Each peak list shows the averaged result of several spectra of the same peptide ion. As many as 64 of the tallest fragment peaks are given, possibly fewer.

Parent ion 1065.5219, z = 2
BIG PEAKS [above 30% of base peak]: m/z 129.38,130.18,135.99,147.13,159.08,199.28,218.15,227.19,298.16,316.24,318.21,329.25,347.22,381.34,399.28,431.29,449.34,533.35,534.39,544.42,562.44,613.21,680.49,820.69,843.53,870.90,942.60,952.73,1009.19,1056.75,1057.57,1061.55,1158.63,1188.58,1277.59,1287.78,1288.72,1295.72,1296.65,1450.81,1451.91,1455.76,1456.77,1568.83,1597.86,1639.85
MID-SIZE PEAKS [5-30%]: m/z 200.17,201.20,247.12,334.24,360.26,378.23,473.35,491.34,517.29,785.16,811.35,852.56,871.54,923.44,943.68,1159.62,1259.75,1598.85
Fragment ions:
147.13  y1 +K
218.15  y2 +A
347.22  y3 +E
533.35  y4 +W
680.49  y5 +F
843.53  y6 +Y
942.60  y7 +V
1057.57  y8 +D
1158.63  y9 +T
1295.72  y10 +H
1455.76  y11 +C[Carbamidomethyl]
1568.83  y12 +L
785.16  y12 2+
1639.85  y13 +A
820.69  y13 2+
870.90  y14 2+ +T
952.73  y15 2+ +Y
1009.19  y16 2+ +L
227.19  b2 +IL
491.34  b4 +YT
562.44  b5 +A
1188.58  b10
1287.78  b11 +V
1450.81  b12 +Y
1597.86  b13 +F
473.35  b4-H2O
544.42  b5-H2O
199.28  a2
1259.75  a11
1056.75  parent-H2O 2+
159.08  Imm-W
534.39  y4 isotope
943.68  y7 isotope
1159.62  y9 isotope
1288.72  b11 isotope
1296.65  y10 isotope
1451.91  b12 isotope
1456.77  y11 isotope
1598.85  b13 isotope
Proposed peptide: ILYTALC[Carbamidomethyl]HTDVYFWEAK [0.99]
PTMs: carbamidomethylation on C7; Chemical formula: C101H144N22O27S; Calculated monoisotopic mass: 2129.0292 Da; Matched intensity: 71%; Bonds covered: 16 of 16; From protein: Alcohol dehydrogenase 2 (ADH2, P04707); Location: 41-57; Species: Zea mays

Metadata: The sample derives from Zea mays. Fragmentation method: HCD. Fragment tolerance: 0.5 m/z.